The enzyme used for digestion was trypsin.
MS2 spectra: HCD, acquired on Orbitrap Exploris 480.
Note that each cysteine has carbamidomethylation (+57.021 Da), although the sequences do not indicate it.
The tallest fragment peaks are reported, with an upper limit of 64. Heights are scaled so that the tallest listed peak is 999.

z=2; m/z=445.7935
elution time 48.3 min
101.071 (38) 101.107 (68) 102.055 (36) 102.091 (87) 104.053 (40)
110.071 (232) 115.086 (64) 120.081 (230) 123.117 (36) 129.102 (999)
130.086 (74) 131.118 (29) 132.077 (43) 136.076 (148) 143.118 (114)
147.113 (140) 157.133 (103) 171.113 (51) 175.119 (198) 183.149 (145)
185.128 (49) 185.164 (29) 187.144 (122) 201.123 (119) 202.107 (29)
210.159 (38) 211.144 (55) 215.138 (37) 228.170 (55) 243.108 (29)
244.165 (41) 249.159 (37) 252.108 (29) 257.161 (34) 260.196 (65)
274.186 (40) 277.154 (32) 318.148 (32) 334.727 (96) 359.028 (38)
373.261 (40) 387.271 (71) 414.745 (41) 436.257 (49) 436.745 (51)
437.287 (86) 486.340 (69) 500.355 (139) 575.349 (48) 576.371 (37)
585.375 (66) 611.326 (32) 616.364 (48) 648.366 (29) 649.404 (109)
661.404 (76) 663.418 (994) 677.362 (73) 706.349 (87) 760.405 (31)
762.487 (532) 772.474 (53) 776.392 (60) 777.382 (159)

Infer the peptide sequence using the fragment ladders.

The precursor sits at m/z 445.7935 with charge 2+, so the neutral mass is 889.572 Da.

y series, reading in from the C-terminus, initial value water plus a proton (19.018):
y1 175.119: +156.101 = R
y2 274.186: +99.067 = V
y3 387.271: +113.085 = L/I
y4 500.355: +113.084 = L/I
y5 663.418: +163.063 = Y
y6 762.487: +99.069 = V
Step from the final y ion to the whole peptide (MH+): 128.09 = K

The match is KVYLIVR (calculated mass 889.575 Da). Note that the steps do not separate L from I.

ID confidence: 0.99
Peak annotations:
101.107 → a1
136.076 → Y immonium
175.119 → y1
210.159 → b2-18
211.144 → b2-17
228.170 → b2
257.161 → y2-17
274.186 → y2
387.271 → y3
500.355 → y4
663.418 → y5
762.487 → y6